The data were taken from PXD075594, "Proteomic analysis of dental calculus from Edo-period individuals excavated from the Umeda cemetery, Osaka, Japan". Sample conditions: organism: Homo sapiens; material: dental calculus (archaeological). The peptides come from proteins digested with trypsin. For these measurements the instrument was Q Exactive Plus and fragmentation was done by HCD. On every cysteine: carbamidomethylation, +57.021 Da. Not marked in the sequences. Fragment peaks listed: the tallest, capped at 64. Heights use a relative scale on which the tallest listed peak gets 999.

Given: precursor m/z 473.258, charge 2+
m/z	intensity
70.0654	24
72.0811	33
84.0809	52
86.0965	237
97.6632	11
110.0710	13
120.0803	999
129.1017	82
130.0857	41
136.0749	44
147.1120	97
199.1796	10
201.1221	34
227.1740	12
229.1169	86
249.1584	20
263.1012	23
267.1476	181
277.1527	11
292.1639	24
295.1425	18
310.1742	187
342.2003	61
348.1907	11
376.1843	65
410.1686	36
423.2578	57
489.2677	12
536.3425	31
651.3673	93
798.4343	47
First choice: FFDLYLK (confidence 80%); alternatively FFDLLYK (confidence 15%)
The order of two neighbouring residues is in doubt.
Precursor neutral mass: 944.501 Da
Peaks accounted for for the leading candidate: immonium K-NH3 at 84.0809, immonium L/I at 86.0965, immonium F at 120.0803, y1-H2O+ at 129.1017, y1-NH3+ at 130.0857, immonium Y at 136.0749, y1+ at 147.1120, DL-CO internal at 201.1221, DL internal at 229.1169, LY-CO internal at 249.1584, FD internal at 263.1012, a2+ at 267.1476, LY internal at 277.1527, b2+ at 295.1425, FDL internal at 376.1843, b3+ at 410.1686, y3+ at 423.2578, y4+ at 536.3425, y5+ at 651.3673, y6+ at 798.4343